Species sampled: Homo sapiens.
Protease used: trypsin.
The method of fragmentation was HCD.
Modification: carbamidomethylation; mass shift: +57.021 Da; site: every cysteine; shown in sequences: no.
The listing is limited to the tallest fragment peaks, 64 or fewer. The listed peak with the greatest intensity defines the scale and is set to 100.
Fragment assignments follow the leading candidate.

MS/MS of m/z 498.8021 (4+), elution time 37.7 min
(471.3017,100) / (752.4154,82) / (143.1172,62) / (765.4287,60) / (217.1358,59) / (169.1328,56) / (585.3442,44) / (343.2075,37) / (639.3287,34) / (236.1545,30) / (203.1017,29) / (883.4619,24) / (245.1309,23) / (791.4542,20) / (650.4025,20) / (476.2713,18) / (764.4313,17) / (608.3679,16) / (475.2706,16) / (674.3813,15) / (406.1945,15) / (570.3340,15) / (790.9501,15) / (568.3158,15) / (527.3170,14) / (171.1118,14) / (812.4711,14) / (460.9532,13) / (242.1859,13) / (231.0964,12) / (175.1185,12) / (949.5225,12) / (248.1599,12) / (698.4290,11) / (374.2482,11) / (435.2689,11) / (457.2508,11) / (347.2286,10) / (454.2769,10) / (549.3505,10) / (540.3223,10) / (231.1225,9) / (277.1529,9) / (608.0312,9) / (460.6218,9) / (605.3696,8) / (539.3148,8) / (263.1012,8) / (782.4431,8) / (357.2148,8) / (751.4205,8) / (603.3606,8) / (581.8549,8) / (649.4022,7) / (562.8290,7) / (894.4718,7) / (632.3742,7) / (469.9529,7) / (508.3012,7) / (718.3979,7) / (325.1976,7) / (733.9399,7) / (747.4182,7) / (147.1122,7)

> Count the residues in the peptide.
It contains 17 residues.

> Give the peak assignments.
y(1)+ +K 147.1122; y(3)+ +AR 374.2482; y(4)+ +P 471.3017; y(4)++ 236.1545; y(5)+ +N 585.3442; y(6)+ +L 698.4290; y(7)+ +N 812.4711; y(8)+ +H 949.5225; y(8)++ 475.2706; y(9)++ +K 539.3148; y(10)++ +K 603.3606; y(13)++ +DFL 790.9501; y(14)+++ +K 570.3340; y(15)+++ +L 608.0312; b(2)+ +GL 171.1118; b(5)+ +LKD 527.3170; b(6)+ +F 674.3813; b(12)+++ 469.9529; b(14)+++ +NP 540.3223; y(4)-NH3+ 454.2769; y(5)-NH3+ 568.3158; y(13)-NH3++ 782.4431; b(10)-H2O++ 581.8549; a(2)+ 143.1172; internal-PAR 325.1976; internal-LKD 357.2148; y(15)+++ isotope 608.3679; y(13)++ isotope 791.4542

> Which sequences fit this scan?
GLLKDFLKKHNLNPARK (prob. 0.99)